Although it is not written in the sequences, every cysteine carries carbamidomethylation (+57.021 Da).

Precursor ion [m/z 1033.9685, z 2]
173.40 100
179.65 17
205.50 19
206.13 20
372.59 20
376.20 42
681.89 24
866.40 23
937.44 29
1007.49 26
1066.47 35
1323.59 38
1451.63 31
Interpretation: INSATEQQEEATM(+15.99)EISNR (confidence 90%)
Formula: C81H135N25O36S | Mass error: +0.1 ppm | Share of listed intensity explained: 46% | Cleavages seen: 6 of 17 | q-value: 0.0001 | Protein match: Methyl-accepting chemotaxis protein PctA (pctA, A0A0D8FRX0) | Position in protein: 331-348 | Organism: Ferrimicrobium acidiphilum
Explained peaks: y3 at 376.20, y7 at 866.40, y8 at 937.44, y9 at 1066.47, y11 at 1323.59, y12 at 1451.63

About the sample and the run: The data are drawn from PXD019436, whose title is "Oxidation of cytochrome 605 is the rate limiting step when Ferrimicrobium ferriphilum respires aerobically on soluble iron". The sample under study is from Ferrimicrobium acidiphilum DSM 19497. Experimental condition: strain: DSM 19497; material: cells. The peptides come from proteins digested with trypsin. Acquisition: HCD on Orbitrap Fusion.